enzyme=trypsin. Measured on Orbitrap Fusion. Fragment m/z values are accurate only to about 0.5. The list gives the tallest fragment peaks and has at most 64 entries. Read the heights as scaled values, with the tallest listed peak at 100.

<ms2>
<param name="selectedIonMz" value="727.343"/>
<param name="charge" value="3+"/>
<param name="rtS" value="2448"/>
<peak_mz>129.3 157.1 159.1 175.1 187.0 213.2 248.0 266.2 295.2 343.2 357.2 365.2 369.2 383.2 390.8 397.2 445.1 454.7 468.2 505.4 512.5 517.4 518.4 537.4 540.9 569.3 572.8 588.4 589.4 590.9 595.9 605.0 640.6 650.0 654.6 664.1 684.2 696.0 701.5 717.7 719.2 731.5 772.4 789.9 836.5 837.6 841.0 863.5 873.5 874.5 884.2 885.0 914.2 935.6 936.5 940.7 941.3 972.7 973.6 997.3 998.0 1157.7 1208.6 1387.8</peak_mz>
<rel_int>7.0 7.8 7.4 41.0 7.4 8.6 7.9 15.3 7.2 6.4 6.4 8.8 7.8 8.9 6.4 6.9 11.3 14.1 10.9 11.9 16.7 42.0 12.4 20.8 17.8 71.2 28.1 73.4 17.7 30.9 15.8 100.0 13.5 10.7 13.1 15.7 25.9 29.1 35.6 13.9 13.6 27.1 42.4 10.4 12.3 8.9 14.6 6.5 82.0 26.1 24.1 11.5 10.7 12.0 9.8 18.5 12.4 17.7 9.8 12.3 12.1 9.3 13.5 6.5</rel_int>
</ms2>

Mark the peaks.
129.3 b2, 157.1 y1-H2O, 175.1 y1, 248.0 b3-H2O, 266.2 b3, 397.2 b8²⁺, 454.7 b9²⁺, 512.5 b10²⁺, 517.4 y5, 518.4 y5 M+1, 569.3 b11²⁺, 588.4 y6, 589.4 y6 M+1, 590.9 y17³⁺, 595.9 b12-H2O²⁺, 605.0 b12²⁺, 654.6 b13²⁺, 696.0 b14-H2O²⁺, 701.5 y7, 731.5 b15-H2O²⁺, 772.4 y8, 873.5 y9, 874.5 y9 M+1, 972.7 y10, 973.6 y10 M+1, 1157.7 y12, 1208.6 b12, 1387.8 y14

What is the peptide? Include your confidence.
AGHGSM(+15.99)VHDDNAVTAIAGAVDR
Match confidence: near certain
Alternatives: none

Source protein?
Peptidase M20 (MSMEG_4200, A0QZZ1), residues 218 to 239.

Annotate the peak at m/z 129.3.
That's b2 at m/z 129.3, in other words the first 2 residues (AG), charge 1+.

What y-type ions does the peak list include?
y1, y5, y6, y7, y8, y9, y10, y12, y14 and y17.

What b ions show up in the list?
b2, b3, b8, b9, b10, b11, b12 and b13.